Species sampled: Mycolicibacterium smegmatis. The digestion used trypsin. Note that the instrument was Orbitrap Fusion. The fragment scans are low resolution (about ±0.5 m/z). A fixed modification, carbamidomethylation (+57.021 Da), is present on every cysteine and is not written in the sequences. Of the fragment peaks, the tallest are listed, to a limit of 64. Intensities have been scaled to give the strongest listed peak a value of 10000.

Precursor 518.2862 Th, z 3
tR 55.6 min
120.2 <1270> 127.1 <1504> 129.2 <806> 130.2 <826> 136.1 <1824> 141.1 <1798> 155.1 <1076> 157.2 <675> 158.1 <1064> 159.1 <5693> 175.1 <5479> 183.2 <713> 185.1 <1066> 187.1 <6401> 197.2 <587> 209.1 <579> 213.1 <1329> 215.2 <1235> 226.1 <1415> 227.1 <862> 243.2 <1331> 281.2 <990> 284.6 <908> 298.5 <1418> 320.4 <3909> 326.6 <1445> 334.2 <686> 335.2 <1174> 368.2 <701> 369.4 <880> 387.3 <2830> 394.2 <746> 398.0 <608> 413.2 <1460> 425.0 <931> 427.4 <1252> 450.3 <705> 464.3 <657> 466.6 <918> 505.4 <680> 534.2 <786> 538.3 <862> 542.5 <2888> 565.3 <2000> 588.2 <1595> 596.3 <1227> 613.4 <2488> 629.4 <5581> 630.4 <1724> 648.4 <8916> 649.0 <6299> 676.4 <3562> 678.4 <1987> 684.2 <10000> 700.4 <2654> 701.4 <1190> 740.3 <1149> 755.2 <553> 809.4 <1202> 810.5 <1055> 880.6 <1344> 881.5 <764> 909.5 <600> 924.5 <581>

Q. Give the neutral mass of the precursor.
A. Take the m/z, subtract 1.00728, multiply what remains by 3, and you get 1551.837 Da.

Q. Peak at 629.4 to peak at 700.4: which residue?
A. The difference is 71.0, which corresponds to alanine (A), residue mass 71.0.

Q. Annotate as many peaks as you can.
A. y(1)-H2O at 157.2, y(1)-NH3 at 158.1, a(2) at 159.1, y(1) at 175.1, b(2) at 187.1, y(3) at 387.3, b(8)++ at 427.4, y(8)++ at 464.3, y(9)++ at 542.5, y(5) at 629.4, y(5) 13C at 630.4, y(11)++ at 648.4, y(12)++ at 684.2, y(6) at 700.4, y(6) 13C at 701.4, b(7) at 740.3, y(8)-H2O at 909.5, b(9) at 924.5

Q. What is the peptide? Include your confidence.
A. GEAPDRNLALELVR 0.99

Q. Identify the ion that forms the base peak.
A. Identity of m/z 684.2: y(12)++ - the last 12 residues (APDRNLALELVR), charge 2+.

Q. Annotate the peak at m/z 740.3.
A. For m/z 740.3, the assignment is b(7): the first 7 residues (GEAPDRN), charge 1+.